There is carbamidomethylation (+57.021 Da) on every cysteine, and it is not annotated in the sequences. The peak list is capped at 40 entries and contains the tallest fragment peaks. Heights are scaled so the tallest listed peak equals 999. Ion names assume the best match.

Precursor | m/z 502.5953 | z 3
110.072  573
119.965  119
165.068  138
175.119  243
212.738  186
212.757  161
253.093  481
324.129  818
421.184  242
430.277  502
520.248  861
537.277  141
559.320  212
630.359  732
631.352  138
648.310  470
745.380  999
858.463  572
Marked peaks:
110.07 → Imm-H
175.12 → y1
253.09 → b2
324.13 → b3
421.18 → b4
430.28 → y4
520.25 → b5
559.32 → y5
630.36 → y6
648.31 → b6
745.38 → y7
858.46 → y8
Call: HDAPVQIDAEALAR (firm)
Precursor error: +0.4 ppm | Bonds covered: 10 of 13 | Measured neutral mass: 1504.764 Da | Order not shown by the fragments: H1-D2, A11-A13

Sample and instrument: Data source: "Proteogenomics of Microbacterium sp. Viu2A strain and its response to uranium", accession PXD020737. Sample from Microbacterium sp. The sample: strain: Viu2A. The protease used was trypsin. Measured on Q Exactive HF.